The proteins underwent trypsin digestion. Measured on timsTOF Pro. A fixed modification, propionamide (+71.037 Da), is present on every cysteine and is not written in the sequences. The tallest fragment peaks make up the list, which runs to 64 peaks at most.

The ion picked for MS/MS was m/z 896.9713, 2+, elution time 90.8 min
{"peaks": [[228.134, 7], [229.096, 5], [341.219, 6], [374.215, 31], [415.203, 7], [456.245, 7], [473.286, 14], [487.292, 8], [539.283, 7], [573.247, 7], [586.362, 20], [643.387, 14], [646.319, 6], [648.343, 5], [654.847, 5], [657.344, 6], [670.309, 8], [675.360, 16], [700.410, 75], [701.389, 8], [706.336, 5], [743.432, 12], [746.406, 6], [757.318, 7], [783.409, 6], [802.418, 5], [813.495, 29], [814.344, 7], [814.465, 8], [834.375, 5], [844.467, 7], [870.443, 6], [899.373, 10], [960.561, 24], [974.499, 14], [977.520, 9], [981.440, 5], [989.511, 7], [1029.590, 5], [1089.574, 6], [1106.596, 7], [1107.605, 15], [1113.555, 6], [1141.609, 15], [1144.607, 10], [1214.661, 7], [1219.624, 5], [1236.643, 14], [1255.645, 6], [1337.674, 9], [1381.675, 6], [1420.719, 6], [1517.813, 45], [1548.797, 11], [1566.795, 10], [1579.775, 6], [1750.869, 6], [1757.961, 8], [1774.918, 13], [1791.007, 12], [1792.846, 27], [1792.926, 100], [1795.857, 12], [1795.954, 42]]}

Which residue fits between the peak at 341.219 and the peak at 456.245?
Delta = 115.026; match: aspartate (D) (residue mass 115.027).

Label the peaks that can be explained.
228.134 is b2; 341.219 is b3; 374.215 is y4; 456.245 is b4; 473.286 is y5; 539.283 is b5-H2O; 586.362 is y6; 643.387 is y7; 700.410 is y8; 783.409 is y15^2+; 813.495 is y9; 960.561 is y10; 1107.605 is y11; 1219.624 is y12-NH3; 1236.643 is y12; 1337.674 is y13; 1792.926 is precursor

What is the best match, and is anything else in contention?
LNLDTEM[+15.9949]FIGGLVGAAR
Match confidence: 0.99
Not ruled out: none in contention

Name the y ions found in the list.
y4, y5, y6, y7, y8, y9, y10, y11, y12, y13 and y15.

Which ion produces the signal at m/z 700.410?
What appears at m/z 700.410 is y8, namely the last 8 residues (GGLVGAAR), charge 1+.

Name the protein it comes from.
Contactin-associated protein 1 (CNTNAP1, P78357), residues 295 to 311.